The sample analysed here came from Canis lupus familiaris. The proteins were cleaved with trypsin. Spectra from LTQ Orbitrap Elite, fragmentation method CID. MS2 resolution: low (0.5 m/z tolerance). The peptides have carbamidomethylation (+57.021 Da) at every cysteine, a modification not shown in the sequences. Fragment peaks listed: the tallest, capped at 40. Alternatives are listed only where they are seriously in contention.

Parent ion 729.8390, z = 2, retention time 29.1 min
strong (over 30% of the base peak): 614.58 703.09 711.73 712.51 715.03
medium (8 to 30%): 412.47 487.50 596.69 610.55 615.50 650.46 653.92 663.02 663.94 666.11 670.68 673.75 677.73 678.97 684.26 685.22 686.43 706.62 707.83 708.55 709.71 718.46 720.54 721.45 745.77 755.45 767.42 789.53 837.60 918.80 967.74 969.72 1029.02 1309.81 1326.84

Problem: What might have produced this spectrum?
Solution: VQALEEANNDLEN [very high]

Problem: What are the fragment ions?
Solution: b12 = 1326.84, y8 = 918.80, b6 = 670.68, y6 = 718.46, b4 = 412.47, y7 = 789.53, b12-NH3 = 1309.81, b9 = 969.72, b8-H2O = 837.60

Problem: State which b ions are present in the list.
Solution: b4, b6, b9 and b12.

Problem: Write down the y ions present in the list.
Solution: y6, y7 and y8.

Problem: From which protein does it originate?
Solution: Keratin, type I cytoskeletal 9 (KRT9, P35527, Homo sapiens), residues 171 to 183.